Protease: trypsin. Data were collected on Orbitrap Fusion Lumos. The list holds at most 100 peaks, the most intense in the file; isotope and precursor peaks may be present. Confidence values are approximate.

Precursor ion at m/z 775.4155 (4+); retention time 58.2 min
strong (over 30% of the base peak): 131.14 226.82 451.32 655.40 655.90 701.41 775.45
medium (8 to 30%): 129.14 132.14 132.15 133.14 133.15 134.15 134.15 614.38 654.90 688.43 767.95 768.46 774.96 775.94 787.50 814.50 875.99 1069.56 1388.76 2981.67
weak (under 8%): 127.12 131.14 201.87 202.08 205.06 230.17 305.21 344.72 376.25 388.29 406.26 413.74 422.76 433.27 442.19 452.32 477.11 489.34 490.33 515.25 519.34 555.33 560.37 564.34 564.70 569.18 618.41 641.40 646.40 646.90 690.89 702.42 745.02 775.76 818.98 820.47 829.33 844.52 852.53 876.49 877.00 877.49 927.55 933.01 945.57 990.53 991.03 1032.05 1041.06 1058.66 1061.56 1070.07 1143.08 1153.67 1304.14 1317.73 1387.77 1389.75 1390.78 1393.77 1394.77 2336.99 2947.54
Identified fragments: 451.32 = y1 +K(+304.21), 614.38 = y2 +Y, 701.41 = y3 +S, 814.50 = y4 +I, 406.26 = b1 +(+304.21)-T, 519.34 = b2 +I, 618.41 = b3 +V, 820.47 = b5 +SD, 655.40 = b7++ +GK(+304.21), 767.95 = b9++ +PQ, 875.99 = b11++ +TD, 933.01 = b12++ +N, 990.53 = b13++ +D, 1041.06 = b14++ +T, 1069.56 = b15++ +G, 1143.08 = b16++ +M(+15.99), 646.40 = b7-H2O++, 1032.05 = b14-H2O++, 205.06 = int. GM(+15.99), 442.19 = int. PQTD, 490.33 = int. GK(+304.21), 305.21 = cleaved tag, 127.12 = tag reporter, 129.14 = tag reporter, 131.14 = tag reporter, 131.14 = tag reporter, 132.14 = tag reporter, 132.15 = tag reporter, 133.14 = tag reporter, 133.15 = tag reporter, 134.15 = tag reporter, 134.15 = tag reporter, 452.32 = y1 M+1, 646.90 = b7-H2O++ M+1, 655.90 = b7++ M+1, 702.42 = y3 M+1, 768.46 = b9++ M+1, 876.49 = b11++ M+1, 877.00 = b11++ M+2, 877.49 = b11++ M+3, 991.03 = b13++ M+1, 1070.07 = b15++ M+1
Peptide call: (+304.21)-TIVSDGK(+304.21)PQTDNDTGM(+15.99)ISYK(+304.21) - 0.99
Modified residues: a TMTpro tag on the N-terminus, a TMTpro tag on K7, oxidation on M16 and a TMTpro tag on K20
Chemical formula: C115[13C]21H223N27[15N]6O45S
Monoisotopic mass: 3097.6423 Da
Precursor mass error: -3.0 ppm
Backbone bonds with an ion: 15 of 19
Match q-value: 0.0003